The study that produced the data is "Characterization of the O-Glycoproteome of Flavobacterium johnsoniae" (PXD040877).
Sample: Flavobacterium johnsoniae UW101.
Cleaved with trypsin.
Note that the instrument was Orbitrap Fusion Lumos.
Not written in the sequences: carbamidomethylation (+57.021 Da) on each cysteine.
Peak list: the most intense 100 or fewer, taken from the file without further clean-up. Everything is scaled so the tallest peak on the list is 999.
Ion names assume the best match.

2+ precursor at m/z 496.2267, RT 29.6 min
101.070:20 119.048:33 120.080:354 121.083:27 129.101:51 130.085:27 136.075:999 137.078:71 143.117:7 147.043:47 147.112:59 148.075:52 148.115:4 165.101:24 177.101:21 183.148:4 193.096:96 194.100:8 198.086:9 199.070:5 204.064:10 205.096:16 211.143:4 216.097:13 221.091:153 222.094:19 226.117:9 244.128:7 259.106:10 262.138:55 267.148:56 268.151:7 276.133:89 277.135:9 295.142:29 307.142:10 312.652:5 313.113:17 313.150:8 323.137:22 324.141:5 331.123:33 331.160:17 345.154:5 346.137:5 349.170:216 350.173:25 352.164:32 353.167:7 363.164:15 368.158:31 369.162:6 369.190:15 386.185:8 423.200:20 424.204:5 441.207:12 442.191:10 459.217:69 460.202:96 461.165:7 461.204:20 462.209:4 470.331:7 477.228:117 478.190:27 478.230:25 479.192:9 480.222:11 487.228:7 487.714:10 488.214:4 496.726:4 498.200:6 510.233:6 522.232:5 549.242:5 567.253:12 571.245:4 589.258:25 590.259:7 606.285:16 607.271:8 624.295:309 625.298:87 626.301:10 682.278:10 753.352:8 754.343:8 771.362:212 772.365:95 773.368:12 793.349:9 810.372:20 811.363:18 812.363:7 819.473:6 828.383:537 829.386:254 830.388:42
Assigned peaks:
147.112: y1+ +K
262.138: y2+ +D
349.170: y3+ +S
477.228: y4+ +Q
624.295: y5+ +F
312.652: y5++
771.362: y6+ +F
386.185: y6++
828.383: y7+ +G
221.091: b2+ +YG
368.158: b3+ +F
129.101: y1-H2O+
130.085: y1-NH3+
244.128: y2-H2O+
331.160: y3-H2O+
459.217: y4-H2O+
460.202: y4-NH3+
606.285: y5-H2O+
607.271: y5-NH3+
753.352: y6-H2O+
754.343: y6-NH3+
810.372: y7-H2O+
811.363: y7-NH3+
193.096: a2+
487.714: prec-NH3++
177.101: internal GF-CO
198.086: internal QS-H2O
205.096: internal GF
216.097: internal QS
267.148: internal FF-CO
276.133: internal FQ
295.142: internal FF
313.113: internal QSD-H2O
331.123: internal QSD
345.154: internal FQS-H2O
352.164: internal GFF
363.164: internal FQS
423.200: internal FFQ
478.190: internal FQSD
480.222: internal GFFQ
510.233: internal FFQS
101.070: immonium Q
120.080: immonium F
136.075: immonium Y
121.083: immonium F 13C
137.078: immonium Y 13C
148.115: y1+ 13C
194.100: a2+ 13C
222.094: b2+ 13C
268.151: internal FF-CO 13C
277.135: internal FQ 13C
350.173: y3+ 13C
353.167: internal GFF 13C
369.162: b3+ 13C
424.204: internal FFQ 13C
461.204: y4-NH3+ 13C
462.209: y4-NH3+ 13C2
478.230: y4+ 13C
479.192: internal FQSD 13C
488.214: prec-NH3++ 13C
625.298: y5+ 13C
626.301: y5+ 13C2
772.365: y6+ 13C
773.368: y6+ 13C2
812.363: y7-NH3+ 13C
829.386: y7+ 13C
830.388: y7+ 13C2
ID: YGFFQSDK (99%)
Modified residues: none
Formula: C47H62N10O14
Precursor mass error: -5.9 ppm
Backbone bonds with an ion: 7 of 7
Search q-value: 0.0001
Protein match: Deoxyguanosinetriphosphate triphosphohydrolase (Fjoh_1521, A5FJS0)
Location: 209-216